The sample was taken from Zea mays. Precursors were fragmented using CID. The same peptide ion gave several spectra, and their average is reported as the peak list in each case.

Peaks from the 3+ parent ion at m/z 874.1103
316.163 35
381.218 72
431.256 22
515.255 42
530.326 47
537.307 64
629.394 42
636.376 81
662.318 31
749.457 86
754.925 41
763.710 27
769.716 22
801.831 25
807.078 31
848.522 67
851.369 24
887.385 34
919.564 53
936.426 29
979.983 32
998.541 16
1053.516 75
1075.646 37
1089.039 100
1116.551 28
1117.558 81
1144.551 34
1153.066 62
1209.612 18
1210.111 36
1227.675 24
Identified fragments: {"381.218": "y3", "537.307": "y5", "636.376": "y6", "749.457": "y7", "848.522": "y8", "919.564": "y9", "1075.646": "y11", "979.983": "y18 2+", "1053.516": "y19 2+", "1089.039": "y20 2+", "1153.066": "y21 2+", "1209.612": "y22 2+", "316.163": "b3", "515.255": "b5", "662.318": "b6", "801.831": "b14 2+", "851.369": "b15 2+", "936.426": "b17 2+", "1144.551": "y21-NH3 2+", "1210.111": "y22 2+ 13C"}
Possible identities: {"AMIQAFEC[+57.0215]VHDGWGVAVLVGVPHK": 0.99}
Formula: C119H182N32O31S2